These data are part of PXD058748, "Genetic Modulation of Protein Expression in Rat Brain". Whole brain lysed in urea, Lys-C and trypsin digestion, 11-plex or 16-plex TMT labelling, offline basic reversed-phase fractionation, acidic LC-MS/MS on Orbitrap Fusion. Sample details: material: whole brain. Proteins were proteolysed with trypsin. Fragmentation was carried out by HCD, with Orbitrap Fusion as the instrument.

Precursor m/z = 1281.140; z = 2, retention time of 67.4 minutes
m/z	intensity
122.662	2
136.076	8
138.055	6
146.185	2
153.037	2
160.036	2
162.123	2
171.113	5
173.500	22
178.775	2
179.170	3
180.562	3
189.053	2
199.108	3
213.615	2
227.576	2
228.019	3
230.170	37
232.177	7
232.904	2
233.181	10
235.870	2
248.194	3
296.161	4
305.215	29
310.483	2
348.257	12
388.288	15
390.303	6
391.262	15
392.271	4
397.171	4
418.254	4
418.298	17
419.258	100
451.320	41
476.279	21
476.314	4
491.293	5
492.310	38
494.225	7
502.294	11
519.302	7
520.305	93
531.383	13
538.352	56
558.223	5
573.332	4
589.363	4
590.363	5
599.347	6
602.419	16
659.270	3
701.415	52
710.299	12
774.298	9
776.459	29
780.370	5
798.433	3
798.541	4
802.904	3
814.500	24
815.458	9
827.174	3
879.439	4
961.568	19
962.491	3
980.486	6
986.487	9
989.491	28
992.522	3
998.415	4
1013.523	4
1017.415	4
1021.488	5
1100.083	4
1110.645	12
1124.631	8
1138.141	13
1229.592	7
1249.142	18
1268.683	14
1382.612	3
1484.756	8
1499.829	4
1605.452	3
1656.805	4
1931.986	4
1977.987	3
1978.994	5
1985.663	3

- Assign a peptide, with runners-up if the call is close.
  (tmtpro)-NTPPTM(ox)DTDGSYFLYSK(tmtpro)
Estimated confidence: near certain

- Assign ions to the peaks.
    451.320 y1
  538.352 y2
  701.415 y3
  814.500 y4
  961.568 y5
  1124.631 y6
  1268.683 y8
  1484.756 y10
  1021.488 y15(2+)
  419.258 b1
  520.305 b2
  815.458 b5
  962.491 b6
  1977.987 y15-64
  989.491 y15-64(2+)
  502.294 b2-18
  599.347 b3-18
  798.433 b5-17
  1013.523 b7-64
  1229.592 b9-64
  391.262 a1
  492.310 a2
  589.363 a3
  1249.142 precursor-64(2+)
  171.113 internal-TP-28
  199.108 internal-TP
  296.161 internal-TPP
  558.223 internal-PPTM(ox)D
  659.270 internal-PPTM(ox)DT
  136.076 Y immonium
  305.215 whole tag
  1978.994 y15-64+i

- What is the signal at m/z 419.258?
  It is b1 at m/z 419.258: the first residue (N), charge 1+.